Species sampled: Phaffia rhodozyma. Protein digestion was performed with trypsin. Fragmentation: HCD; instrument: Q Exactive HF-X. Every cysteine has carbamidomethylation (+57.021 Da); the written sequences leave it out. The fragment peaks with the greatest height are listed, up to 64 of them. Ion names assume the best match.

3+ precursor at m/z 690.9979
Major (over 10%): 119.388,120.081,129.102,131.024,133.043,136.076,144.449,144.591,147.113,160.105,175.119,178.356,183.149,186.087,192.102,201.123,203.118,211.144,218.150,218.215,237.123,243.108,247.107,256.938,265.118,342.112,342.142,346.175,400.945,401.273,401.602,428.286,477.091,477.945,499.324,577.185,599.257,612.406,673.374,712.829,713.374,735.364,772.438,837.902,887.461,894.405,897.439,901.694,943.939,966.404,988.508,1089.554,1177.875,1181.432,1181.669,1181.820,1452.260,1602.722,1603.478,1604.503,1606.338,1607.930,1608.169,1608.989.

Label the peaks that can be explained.
147.113 y1+, 218.150 y2+, 428.286 y4+, 499.324 y5+, 612.406 y6+, 772.438 y7+, 887.461 y8+, 988.508 y9+, 1089.554 y10+, 265.118 b2+, 735.364 b7+, 129.102 y1-H2O+, 201.123 y2-NH3+, 247.107 b2-H2O+, 346.175 b3-H2O+, 237.123 a2+, 183.149 internal PL-CO, 186.087 internal NA, 211.144 internal PL, 133.043 immonium C(cam), 136.076 immonium Y

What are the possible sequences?
YTVVSNASCTTN[Deamidated]CLAPLAK (high, 99%)

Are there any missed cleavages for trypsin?
Missed sites: 0.

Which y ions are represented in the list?
y1, y2, y4, y5, y6, y7, y8, y9 and y10.

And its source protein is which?
Glyceraldehyde-3-phosphate dehydrogenase (A0A0F7SV27), residues 143 to 161.